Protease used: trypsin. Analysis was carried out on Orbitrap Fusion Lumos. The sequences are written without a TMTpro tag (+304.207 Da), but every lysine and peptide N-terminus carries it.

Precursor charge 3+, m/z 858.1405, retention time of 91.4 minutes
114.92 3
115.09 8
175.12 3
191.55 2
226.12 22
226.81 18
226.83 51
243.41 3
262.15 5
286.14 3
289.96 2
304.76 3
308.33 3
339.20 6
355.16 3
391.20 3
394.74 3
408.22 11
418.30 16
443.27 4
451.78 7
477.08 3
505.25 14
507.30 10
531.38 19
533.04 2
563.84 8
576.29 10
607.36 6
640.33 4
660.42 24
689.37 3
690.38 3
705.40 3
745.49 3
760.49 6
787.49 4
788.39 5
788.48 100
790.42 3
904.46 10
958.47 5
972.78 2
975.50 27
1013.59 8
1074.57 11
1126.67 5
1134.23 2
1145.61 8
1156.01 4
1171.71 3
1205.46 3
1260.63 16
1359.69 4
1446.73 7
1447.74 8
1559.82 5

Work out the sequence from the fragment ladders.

The precursor at m/z 858.1405, charge 3+, has a neutral mass of 2571.400 Da.

y ions read from the C-terminal end; the starting point is water plus a proton (19.018):
y1 175.12: +156.10 = R
y2 262.15: +87.03 = S
y4 505.25: +243.10 = a gap (could be D + Q, or E + N, or G + W, in either order)
y5 576.29: +71.04 = A
y6 689.37: +113.08 = L/I
y7 790.42: +101.05 = T
y8 904.46: +114.04 = N
y9 975.50: +71.04 = A
y10 1074.57: +99.07 = V
y11 1145.61: +71.04 = A
y12 1260.63: +115.02 = D
y13 1359.69: +99.06 = V
y14 1446.73: +87.04 = S
y15 1559.82: +113.09 = L/I
What is left from the last y ion to MH+: 1012.59 = a stretch that the mass alone does not identify

The b-ion series, read from the N-terminus, with a start of 1.007 (one proton):
b1 418.30: +417.29 = L/I with the terminal +304.21
b2 531.38: +113.08 = L/I
b3 660.42: +129.04 = E
b4 788.48: +128.06 = Q
b6 1013.59: +225.11 = a gap (could be P + Q, in either order)
b7 1126.67: +113.08 = L/I

The steps fix LLEQ[225.11 Da]LSVDAVANTLA[243.10 Da]SR, where a mass stands for residues that they leave open. Any L could be I.

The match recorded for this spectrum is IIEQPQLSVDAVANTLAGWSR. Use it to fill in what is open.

225.11: PQ, 225.111 by calculation
243.10: GW, 243.101 by calculation
Peptide mass: 2571.398 Da (calculated).

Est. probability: 0.99
Annotated peaks: 175.12 y1, 226.12 int(QP), 262.15 y2, 286.14 int(VDA), 339.20 int(PQL), 355.16 int(EQP), 418.30 b1, 505.25 y4, 531.38 b2, 576.29 y5, 640.33 int(PQLSVD), 660.42 b3, 689.37 y6, 760.49 a4, 788.48 b4, 790.42 y7, 904.46 y8, 958.47 y9-17, 975.50 y9, 1013.59 b6, 1074.57 y10, 1126.67 b7, 1145.61 y11, 1260.63 y12, 1359.69 y13, 1446.73 y14, 1447.74 y14 isotope, 1559.82 y15